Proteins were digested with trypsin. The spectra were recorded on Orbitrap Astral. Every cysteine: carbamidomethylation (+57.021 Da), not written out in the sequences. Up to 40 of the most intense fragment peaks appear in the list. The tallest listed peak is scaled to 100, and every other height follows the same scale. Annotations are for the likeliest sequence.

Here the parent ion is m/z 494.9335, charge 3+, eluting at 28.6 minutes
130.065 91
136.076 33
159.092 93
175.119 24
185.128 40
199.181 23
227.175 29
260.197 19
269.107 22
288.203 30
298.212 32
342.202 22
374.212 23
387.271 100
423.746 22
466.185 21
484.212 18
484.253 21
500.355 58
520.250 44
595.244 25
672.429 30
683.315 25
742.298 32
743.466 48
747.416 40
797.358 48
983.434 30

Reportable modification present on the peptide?
No modifications to list.

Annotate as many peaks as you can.
175.12: y1 +R
288.20: y2 +I
387.27: y3 +V
500.36: y4 +L
520.25: b4
683.32: b5 +Y
797.36: b6 +N
983.43: b7 +W
136.08: immonium Y
159.09: immonium W

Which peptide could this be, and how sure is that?
RFESYNWLVIR 99%